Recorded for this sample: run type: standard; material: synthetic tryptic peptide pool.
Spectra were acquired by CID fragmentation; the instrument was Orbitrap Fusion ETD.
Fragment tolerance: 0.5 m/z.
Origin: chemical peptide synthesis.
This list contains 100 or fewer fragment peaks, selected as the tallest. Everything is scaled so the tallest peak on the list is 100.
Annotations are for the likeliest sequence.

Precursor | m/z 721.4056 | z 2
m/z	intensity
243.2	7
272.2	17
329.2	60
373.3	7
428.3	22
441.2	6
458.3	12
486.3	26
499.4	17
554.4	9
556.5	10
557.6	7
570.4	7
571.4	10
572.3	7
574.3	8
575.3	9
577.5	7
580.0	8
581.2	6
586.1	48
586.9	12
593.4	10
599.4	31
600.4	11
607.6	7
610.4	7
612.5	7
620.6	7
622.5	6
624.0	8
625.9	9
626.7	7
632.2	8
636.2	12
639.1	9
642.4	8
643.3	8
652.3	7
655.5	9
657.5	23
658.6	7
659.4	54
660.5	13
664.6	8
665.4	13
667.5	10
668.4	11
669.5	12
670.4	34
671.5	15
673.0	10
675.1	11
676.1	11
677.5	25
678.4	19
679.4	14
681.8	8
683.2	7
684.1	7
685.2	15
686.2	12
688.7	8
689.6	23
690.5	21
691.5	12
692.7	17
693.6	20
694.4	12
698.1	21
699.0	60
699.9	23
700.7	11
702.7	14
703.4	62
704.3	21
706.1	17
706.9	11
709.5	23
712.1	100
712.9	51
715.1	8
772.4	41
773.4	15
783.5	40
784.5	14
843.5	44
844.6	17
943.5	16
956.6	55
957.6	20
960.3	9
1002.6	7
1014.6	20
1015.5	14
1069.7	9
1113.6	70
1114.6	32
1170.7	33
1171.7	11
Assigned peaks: precursor-H2O++ (712.1) | b11+ (1113.6) | y3+ (329.2) | y9+ (956.6) | y6+ (659.4) | y8+ (843.5) | y7+ (772.4) | b8+ (783.5) | b7+ (670.4) | b12+ (1170.7) | b11+ isotope (1114.6) | b6+ (599.4) | b5+ (486.3) | y12++ (657.5) | y4+ (428.3) | y9+ isotope (957.6) | b10+ (1014.6) | y2+ (272.2) | y8+ isotope (844.6) | y5+ (499.4) | b9+ (943.5) | y7+ isotope (773.4) | b7+ isotope (671.5) | b10+ isotope (1015.5) | b8+ isotope (784.5) | y6+ isotope (660.5) | a5+ (458.3) | b6+ isotope (600.4) | b12+ isotope (1171.7) | a6+ (571.4) | y10+ (1069.7) | b4+ (373.3)
Proposed peptides:
- AGPFILALC(+57.02)AVGPR, 99%
Molecular formula: C66H108N18O16S
Calculated mass: 1440.7911 Da
Bonds covered: 10 of 13
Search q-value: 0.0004
Observed mass: 1440.797 Da